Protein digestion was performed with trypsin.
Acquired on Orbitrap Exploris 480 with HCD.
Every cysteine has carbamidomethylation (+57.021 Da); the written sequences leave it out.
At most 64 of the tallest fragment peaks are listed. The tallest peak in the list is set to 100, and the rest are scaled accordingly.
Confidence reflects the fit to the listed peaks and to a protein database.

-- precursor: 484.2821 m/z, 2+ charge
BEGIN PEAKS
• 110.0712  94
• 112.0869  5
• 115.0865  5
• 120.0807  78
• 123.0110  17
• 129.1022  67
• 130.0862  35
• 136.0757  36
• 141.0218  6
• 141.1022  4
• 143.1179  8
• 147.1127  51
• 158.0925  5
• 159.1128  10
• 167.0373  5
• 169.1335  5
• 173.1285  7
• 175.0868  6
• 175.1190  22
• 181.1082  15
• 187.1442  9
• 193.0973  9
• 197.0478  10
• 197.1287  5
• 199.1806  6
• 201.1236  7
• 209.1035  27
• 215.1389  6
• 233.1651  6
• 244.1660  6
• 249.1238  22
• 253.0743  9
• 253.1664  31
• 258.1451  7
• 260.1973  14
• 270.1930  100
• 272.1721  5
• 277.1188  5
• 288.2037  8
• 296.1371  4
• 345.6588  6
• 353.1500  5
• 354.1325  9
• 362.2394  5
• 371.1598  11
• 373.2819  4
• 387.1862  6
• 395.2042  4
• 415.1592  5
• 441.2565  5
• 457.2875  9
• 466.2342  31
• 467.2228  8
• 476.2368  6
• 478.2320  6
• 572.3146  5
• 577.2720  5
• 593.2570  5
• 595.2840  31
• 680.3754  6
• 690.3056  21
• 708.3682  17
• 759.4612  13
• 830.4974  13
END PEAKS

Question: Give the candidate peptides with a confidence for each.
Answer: HASVAEILK
How sure: very strong, 99%

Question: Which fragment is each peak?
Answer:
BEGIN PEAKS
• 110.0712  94 [imm H]
• 112.0869  5 [none]
• 115.0865  5 [none]
• 120.0807  78 [none]
• 123.0110  17 [none]
• 129.1022  67 [y1-H2O+]
• 130.0862  35 [y1-NH3+]
• 136.0757  36 [none]
• 141.0218  6 [none]
• 141.1022  4 [none]
• 143.1179  8 [none]
• 147.1127  51 [y1+]
• 158.0925  5 [none]
• 159.1128  10 [none]
• 167.0373  5 [none]
• 169.1335  5 [none]
• 173.1285  7 [none]
• 175.0868  6 [none]
• 175.1190  22 [none]
• 181.1082  15 [a2+]
• 187.1442  9 [none]
• 193.0973  9 [none]
• 197.0478  10 [none]
• 197.1287  5 [none]
• 199.1806  6 [none]
• 201.1236  7 [none]
• 209.1035  27 [b2+]
• 215.1389  6 [none]
• 233.1651  6 [none]
• 244.1660  6 [none]
• 249.1238  22 [none]
• 253.0743  9 [none]
• 253.1664  31 [none]
• 258.1451  7 [int(ASV)]
• 260.1973  14 [y2+]
• 270.1930  100 [none]
• 272.1721  5 [none]
• 277.1188  5 [none]
• 288.2037  8 [none]
• 296.1371  4 [b3+]
• 345.6588  6 [none]
• 353.1500  5 [none]
• 354.1325  9 [none]
• 362.2394  5 [none]
• 371.1598  11 [none]
• 373.2819  4 [y3+]
• 387.1862  6 [int(SVAE)]
• 395.2042  4 [b4+]
• 415.1592  5 [none]
• 441.2565  5 [none]
• 457.2875  9 [none]
• 466.2342  31 [none]
• 467.2228  8 [none]
• 476.2368  6 [none]
• 478.2320  6 [none]
• 572.3146  5 [none]
• 577.2720  5 [b6-H2O+]
• 593.2570  5 [none]
• 595.2840  31 [b6+]
• 680.3754  6 [a7+]
• 690.3056  21 [none]
• 708.3682  17 [b7+]
• 759.4612  13 [y7+]
• 830.4974  13 [y8+]
END PEAKS